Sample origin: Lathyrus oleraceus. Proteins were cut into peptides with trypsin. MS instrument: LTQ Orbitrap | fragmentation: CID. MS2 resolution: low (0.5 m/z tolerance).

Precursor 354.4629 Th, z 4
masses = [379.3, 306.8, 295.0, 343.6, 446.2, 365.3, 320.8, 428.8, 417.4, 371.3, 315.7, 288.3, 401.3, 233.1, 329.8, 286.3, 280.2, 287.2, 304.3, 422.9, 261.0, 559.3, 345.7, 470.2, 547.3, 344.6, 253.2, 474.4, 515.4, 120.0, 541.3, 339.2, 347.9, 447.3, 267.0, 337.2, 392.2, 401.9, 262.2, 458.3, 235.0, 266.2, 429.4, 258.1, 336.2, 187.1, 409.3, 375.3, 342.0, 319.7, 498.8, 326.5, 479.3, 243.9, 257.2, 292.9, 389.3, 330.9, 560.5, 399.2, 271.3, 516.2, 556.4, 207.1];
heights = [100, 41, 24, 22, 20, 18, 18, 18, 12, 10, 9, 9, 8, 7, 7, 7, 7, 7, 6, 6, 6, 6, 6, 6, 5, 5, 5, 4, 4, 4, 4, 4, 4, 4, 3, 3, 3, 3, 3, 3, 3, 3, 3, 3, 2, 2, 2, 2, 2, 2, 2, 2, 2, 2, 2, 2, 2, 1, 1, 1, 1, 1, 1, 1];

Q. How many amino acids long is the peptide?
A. Residue count: 12.

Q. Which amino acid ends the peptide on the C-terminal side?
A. R, arginine.

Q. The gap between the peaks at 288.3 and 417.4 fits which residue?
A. Difference 129.1, in line with glutamate (E) (residue mass 129.0).

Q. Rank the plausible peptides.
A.
* FRPGTVALREIR: firm

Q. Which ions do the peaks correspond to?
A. 288.3 = y2, 417.4 = y3, 379.3 = y6^2, 428.8 = y7^2, 304.3 = b2, 401.3 = b3, 458.3 = b4, 559.3 = b5, 329.8 = b6^2, 365.3 = b7^2, 541.3 = b5-H2O, 320.8 = b6-H2O^2, 560.5 = b5 M+1

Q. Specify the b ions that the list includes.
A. b2, b3, b4, b5, b6 and b7.

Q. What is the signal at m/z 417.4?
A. The ion observed at m/z 417.4 is y3. It represents the last 3 residues (EIR), charge 1+.

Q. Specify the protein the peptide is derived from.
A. Histone H3.2 (P68427, Pisum sativum), residues 42 to 53; number of other genes with the same peptide: 12.

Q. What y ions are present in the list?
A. y2, y3, y6 and y7.